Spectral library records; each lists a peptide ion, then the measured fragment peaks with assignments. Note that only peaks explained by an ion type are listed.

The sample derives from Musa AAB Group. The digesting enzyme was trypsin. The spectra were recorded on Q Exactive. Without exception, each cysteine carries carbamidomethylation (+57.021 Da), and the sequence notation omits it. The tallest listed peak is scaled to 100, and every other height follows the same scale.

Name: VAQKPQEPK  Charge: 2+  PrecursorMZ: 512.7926
(72.081 61) (imm. V),
(84.081 16) (imm. K-NH3),
(101.071 87) (imm. Q),
(129.102 82) (y1-H2O),
(143.117 38) (a2),
(147.112 14) (y1),
(171.113 41) (b2),
(244.166 100) (y2),
(299.171 21) (b3),
(355.160 17) (int(PQE)),
(419.227 21) (y7-NH3(2+)),
(463.257 35) (y8(2+)),
(598.313 83) (y5),
(726.403 37) (y6)
Match confidence: high, 99%

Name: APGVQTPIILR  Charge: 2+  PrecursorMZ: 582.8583
(86.097 100) (imm. L/I),
(127.087 6) (int(PG-CO)),
(141.102 52) (a2),
(155.083 39) (int(PG)),
(157.109 14) (y1-H2O),
(158.092 6) (y1-NH3),
(169.098 48) (b2),
(175.117 35) (y1),
(183.149 2) (int(PI-CO)),
(211.143 4) (int(PI)),
(228.135 6) (int(VQ)),
(230.112 2) (int(QT)),
(254.149 29) (int(PGV)),
(271.178 3) (y2-NH3),
(288.203 12) (y2),
(297.192 56) (a4),
(307.177 2) (b4-H2O),
(325.187 34) (b4),
(382.209 16) (int(PGVQ)),
(401.286 8) (y3),
(453.244 10) (b5),
(536.279 2) (b6-H2O),
(538.330 9) (y10-H2O(2+)),
(547.339 61) (y10(2+)),
(554.292 2) (b6),
(573.850 4) (parent-H2O(2+)),
(611.424 61) (y5),
(712.471 51) (y6),
(823.500 10) (y7-NH3),
(840.528 76) (y7),
(996.618 43) (y9)
Match confidence: high, 99%

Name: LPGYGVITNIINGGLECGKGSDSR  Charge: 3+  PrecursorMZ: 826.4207
(175.118 27) (y1),
(183.148 26) (a2),
(211.143 18) (b2),
(228.133 8) (int(GGL)),
(245.128 9) (y2-NH3),
(262.150 100) (y2),
(268.164 7) (b3),
(278.113 26) (int(GYG)),
(375.166 6) (int(PGYG)),
(403.234 10) (a4),
(431.230 9) (b4),
(474.236 19) (int(PGYGV)),
(521.230 11) (y5),
(559.326 6) (a6),
(587.321 24) (b6),
(706.350 10) (y7),
(788.727 8) (y23(3+)),
(866.385 10) (y8),
(915.493 21) (b9),
(995.415 11) (y9),
(1024.010 7) (y20(2+)),
(1024.517 11) (y20(2+) M+1),
(1028.574 21) (b10),
(1108.568 11) (b22(2+)),
(1222.559 19) (y12),
(1336.574 33) (y13)
Match confidence: high, 99%

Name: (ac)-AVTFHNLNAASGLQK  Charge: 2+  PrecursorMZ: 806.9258
(120.081 25) (imm. F),
(129.102 64) (y1-H2O),
(130.086 28) (y1-NH3),
(147.113 45) (y1),
(171.112 9) (int(GL)),
(173.128 42) (int(VT-CO)),
(201.123 36) (int(VT)),
(213.122 67) (b2),
(242.149 6) (int(LQ)),
(252.108 11) (int(HN)),
(257.162 31) (y2-H2O),
(258.144 60) (y2-NH3),
(275.171 44) (y2),
(285.133 16) (int(FH)),
(296.160 100) (b3-H2O),
(314.169 72) (b3),
(386.183 6) (int(TFH)),
(388.254 10) (y3),
(399.180 6) (int(FHN)),
(443.227 55) (b4-H2O),
(445.278 36) (y4),
(461.242 8) (b4),
(505.756 27) (b9(2+)),
(532.309 50) (y5),
(568.291 6) (y11-NH3(2+)),
(570.299 8) (a5),
(576.810 55) (y11(2+)),
(598.298 52) (b5),
(603.346 28) (y6),
(650.345 26) (y12(2+)),
(674.383 21) (y7),
(700.874 34) (y13(2+)),
(712.339 46) (b6),
(750.402 7) (y14(2+)),
(750.901 8) (y14(2+) M+1),
(771.398 6) (y8-NH3),
(788.424 37) (y8),
(797.921 9) (parent-H2O(2+)),
(798.411 38) (parent-NH3(2+)),
(825.421 36) (b7),
(901.511 49) (y9),
(939.475 31) (b8),
(998.535 10) (y10-NH3),
(1015.553 99) (y10),
(1081.541 27) (b10),
(1134.598 6) (y11-H2O),
(1152.604 75) (y11),
(1207.586 22) (b12-H2O),
(1225.593 18) (b12),
(1226.592 26) (b12 M+1),
(1299.686 26) (y12),
(1338.683 30) (b13),
(1400.716 8) (y13)
Match confidence: high, 99%

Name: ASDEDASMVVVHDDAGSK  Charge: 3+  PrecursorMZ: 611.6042
(129.101 40) (y1-H2O),
(130.085 19) (y1-NH3),
(131.081 62) (a2),
(147.112 28) (y1),
(159.078 64) (b2),
(191.084 8) (int(SM-CO)),
(217.083 37) (int(DE-CO)),
(219.079 12) (int(SM)),
(227.066 5) (int(DE-H2O)),
(234.144 11) (y2),
(245.076 45) (int(DE)),
(256.092 45) (b3-H2O),
(274.103 40) (b3),
(290.115 7) (int(ASM)),
(291.166 10) (y3),
(318.148 10) (int(SMV)),
(332.108 11) (int(SDE)),
(342.093 5) (int(DED-H2O)),
(360.104 43) (int(DED)),
(362.202 47) (y4),
(365.161 10) (y7(2+)),
(368.122 5) (int(HDD)),
(375.152 4) (a4),
(385.135 14) (b4-H2O),
(389.183 7) (int(ASMV)),
(403.146 15) (b4),
(405.145 14) (int(DASM)),
(431.140 8) (int(DEDA)),
(447.135 9) (int(SDED)),
(464.232 13) (y9(2+)),
(477.229 18) (y5),
(500.164 14) (b5-H2O),
(513.761 19) (y10(2+)),
(518.174 12) (b5),
(579.287 20) (y11(2+)),
(592.256 31) (y6),
(622.801 25) (y12(2+)),
(658.322 28) (y13(2+)),
(715.832 39) (y14(2+)),
(729.316 92) (y7),
(771.347 12) (y15-H2O(2+)),
(780.350 23) (y15(2+)),
(828.383 85) (y8),
(837.866 31) (y16(2+)),
(881.382 14) (y17(2+)),
(927.452 100) (y9),
(1026.522 50) (y10),
(1157.564 12) (y11),
(1158.564 13) (y11 M+1),
(1244.596 17) (y12)
Match confidence: high, 99%